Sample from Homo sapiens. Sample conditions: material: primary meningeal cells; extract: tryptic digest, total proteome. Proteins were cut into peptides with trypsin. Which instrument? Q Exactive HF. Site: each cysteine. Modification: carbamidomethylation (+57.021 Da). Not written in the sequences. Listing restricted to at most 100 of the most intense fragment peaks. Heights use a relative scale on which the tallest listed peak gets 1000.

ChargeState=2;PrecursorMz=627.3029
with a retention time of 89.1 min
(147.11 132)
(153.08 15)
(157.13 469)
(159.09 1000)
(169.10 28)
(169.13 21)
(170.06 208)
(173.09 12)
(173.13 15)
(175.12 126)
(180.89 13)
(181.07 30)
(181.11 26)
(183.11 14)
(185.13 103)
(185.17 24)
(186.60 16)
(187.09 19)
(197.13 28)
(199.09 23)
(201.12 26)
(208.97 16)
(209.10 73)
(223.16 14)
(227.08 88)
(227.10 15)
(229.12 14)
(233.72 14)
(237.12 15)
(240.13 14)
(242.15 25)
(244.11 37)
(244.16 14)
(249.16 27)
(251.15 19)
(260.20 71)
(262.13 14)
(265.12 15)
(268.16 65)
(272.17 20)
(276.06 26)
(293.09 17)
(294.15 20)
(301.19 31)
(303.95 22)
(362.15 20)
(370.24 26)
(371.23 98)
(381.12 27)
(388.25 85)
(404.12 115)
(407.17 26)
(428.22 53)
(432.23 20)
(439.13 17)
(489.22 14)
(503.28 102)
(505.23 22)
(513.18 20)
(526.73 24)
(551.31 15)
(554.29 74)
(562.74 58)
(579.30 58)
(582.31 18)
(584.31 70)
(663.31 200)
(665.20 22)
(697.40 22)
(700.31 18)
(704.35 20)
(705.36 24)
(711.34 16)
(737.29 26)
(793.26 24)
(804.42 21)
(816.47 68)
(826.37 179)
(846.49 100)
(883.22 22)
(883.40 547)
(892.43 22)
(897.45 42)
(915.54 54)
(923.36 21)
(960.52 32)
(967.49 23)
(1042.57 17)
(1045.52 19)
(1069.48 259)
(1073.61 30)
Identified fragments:
ion	m/z
y_1	147.11
a_2	157.13
Imm-W	159.09
b_2	185.13
internal QL	242.15
y_2	260.20
internal CD	276.06
y_3-18	370.24
y_3-17	371.23
internal GYC	381.12
y_3	388.25
internal CDQ	404.12
internal WGY	407.17
b_4	428.22
internal YCD	439.13
y_4	503.28
y_8-17^2	526.73
y_5	663.31
y_6	826.37
y_7	883.40
y_8	1069.48
Best hit: AIWGYCDQLK, probability 0.99
Modifications: only the fixed ones
Elemental formula: C57H84N14O16S
Monoisotopic mass: 1252.5910 Da
Error: +0.2 ppm
Matched intensity: 62%
Bond coverage: 8 of 9
Organism: Homo sapiens
Measured neutral mass: 1252.591 Da
Residues whose order the peaks leave open: A1-I2